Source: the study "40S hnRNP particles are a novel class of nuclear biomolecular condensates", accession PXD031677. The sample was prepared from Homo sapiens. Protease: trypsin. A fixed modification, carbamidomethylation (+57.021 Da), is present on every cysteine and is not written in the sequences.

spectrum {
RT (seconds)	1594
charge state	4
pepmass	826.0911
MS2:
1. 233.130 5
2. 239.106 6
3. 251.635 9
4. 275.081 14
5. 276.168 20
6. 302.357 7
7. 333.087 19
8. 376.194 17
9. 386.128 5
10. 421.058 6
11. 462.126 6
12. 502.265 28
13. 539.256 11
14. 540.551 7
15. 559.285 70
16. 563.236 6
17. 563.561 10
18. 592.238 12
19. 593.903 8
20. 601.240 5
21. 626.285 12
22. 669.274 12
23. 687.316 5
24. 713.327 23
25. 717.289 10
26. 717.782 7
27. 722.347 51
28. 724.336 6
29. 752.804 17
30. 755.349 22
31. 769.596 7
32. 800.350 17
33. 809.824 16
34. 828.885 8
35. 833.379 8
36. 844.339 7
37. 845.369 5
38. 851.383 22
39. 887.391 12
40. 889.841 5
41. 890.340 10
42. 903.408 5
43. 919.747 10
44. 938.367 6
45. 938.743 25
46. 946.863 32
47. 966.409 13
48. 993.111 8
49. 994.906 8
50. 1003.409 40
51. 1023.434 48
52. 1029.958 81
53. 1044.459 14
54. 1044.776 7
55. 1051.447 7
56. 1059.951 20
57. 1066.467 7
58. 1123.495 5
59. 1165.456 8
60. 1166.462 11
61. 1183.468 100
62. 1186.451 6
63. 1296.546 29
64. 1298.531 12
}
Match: KKDKDDDGGEDDDANCNLICGDEYGPETR
Conf.: 0.99
Calculated mass: 3300.3419 Da
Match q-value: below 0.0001
From protein: ATP-dependent RNA helicase A (DHX9, Q08211)
Location: 593-621
Species: Homo sapiens
Observed mass: 3300.335 Da
Order not fixed by the main ion series: K1-D13, P26-E27, T28-R29
Identified fragments: [(251.635, "y4^2+"), (275.081, "internal NC"), (276.168, "y2"), (333.087, "internal CGD"), (462.126, "internal CGDE"), (502.265, "y4"), (559.285, "y5"), (592.238, "y10^2+"), (669.274, "b18^3+"), (717.289, "b13^2+"), (722.347, "y6"), (752.804, "b14^2+"), (809.824, "b15^2+"), (833.379, "y7-H2O"), (851.383, "y7"), (889.841, "b16^2+"), (890.340, "b16^2+ 13C"), (938.367, "b17-NH3^2+"), (946.863, "b17^2+"), (966.409, "y8"), (994.906, "b18-NH3^2+"), (1003.409, "b18^2+"), (1023.434, "y9"), (1051.447, "b19-NH3^2+"), (1059.951, "b19^2+"), (1165.456, "y10-H2O"), (1166.462, "y10-NH3"), (1183.468, "y10"), (1296.546, "y11")]